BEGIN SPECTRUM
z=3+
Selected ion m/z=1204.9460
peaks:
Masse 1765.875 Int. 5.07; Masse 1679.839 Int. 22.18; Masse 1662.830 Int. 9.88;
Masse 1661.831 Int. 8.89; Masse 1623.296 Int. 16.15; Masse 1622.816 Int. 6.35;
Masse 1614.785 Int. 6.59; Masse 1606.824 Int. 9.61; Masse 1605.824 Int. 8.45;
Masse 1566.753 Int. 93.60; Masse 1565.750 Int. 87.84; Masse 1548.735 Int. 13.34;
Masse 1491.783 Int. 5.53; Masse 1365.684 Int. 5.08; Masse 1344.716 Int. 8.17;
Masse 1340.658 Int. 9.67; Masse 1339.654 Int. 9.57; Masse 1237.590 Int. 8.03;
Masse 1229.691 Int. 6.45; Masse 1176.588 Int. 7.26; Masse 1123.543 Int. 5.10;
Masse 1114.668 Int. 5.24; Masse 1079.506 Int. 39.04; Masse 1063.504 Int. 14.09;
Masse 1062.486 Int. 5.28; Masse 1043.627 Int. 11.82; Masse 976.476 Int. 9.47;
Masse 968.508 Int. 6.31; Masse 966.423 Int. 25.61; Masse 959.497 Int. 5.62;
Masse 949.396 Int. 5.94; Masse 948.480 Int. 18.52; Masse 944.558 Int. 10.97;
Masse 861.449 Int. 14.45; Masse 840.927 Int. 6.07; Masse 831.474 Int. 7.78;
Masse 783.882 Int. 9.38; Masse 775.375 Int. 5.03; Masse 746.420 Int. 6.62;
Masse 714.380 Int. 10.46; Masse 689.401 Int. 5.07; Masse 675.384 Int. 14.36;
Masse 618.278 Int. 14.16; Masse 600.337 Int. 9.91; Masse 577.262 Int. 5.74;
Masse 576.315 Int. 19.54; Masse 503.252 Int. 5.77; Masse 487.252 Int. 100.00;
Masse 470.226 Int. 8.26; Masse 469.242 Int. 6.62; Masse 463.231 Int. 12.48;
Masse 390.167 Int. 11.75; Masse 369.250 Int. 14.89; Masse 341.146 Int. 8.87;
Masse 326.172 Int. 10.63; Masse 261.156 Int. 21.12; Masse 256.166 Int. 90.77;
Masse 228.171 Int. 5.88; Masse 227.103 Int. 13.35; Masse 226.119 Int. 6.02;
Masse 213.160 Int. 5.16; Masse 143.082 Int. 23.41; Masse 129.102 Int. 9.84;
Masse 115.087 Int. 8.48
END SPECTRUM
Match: no confident match
Observed mass: 3611.816 Da

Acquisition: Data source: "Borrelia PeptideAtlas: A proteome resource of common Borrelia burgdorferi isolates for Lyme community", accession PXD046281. The material is from Borreliella burgdorferi. Sample conditions: run type: fraction series; strain: B31-5A4; extract: total proteome, high pH reversed-phase fractionation; fraction: fraction 5.